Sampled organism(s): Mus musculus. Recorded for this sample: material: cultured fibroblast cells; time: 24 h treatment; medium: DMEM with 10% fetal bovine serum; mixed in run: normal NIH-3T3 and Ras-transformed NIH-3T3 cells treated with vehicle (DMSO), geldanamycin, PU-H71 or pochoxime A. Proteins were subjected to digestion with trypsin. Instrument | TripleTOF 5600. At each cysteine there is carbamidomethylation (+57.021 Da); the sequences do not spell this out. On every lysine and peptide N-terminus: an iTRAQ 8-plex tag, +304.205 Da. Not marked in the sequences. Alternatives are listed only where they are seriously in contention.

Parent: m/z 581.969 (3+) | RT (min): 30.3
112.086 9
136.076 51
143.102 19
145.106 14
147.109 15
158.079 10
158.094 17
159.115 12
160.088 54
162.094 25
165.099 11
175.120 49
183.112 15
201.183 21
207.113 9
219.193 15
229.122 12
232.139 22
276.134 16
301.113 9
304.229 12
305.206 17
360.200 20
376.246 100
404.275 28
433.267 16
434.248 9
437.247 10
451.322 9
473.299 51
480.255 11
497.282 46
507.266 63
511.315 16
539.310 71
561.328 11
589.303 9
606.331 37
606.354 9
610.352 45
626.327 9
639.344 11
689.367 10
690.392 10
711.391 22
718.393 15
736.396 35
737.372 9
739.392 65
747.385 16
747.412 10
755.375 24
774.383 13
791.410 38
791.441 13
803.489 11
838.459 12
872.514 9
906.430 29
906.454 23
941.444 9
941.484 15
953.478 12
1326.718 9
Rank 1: AYAEVDGQVFQGR (confidence 99%)
Chemical formula: C70[13C]7H118N21[15N]O24
Monoisotopic mass: 1742.8895 Da
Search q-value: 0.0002
Organism: Mus musculus
Observed mass: 1742.885 Da
Residues whose order the peaks leave open: G7-Q8
Ions assigned: 175.120 y1, 232.139 y2, 360.200 y3, 507.266 y4, 606.331 y5, 791.410 y7, 906.454 y8, 376.246 b1, 539.310 b2, 610.352 b3, 739.392 b4, 838.459 b5, 953.478 b6, 158.094 y1-NH3, 589.303 y5-NH3, 774.383 y7-NH3, 511.315 a2, 711.391 a4, 276.134 int(FQ), 301.113 int(DGQ), 112.086 Imm-R-NH3, 136.076 Imm-Y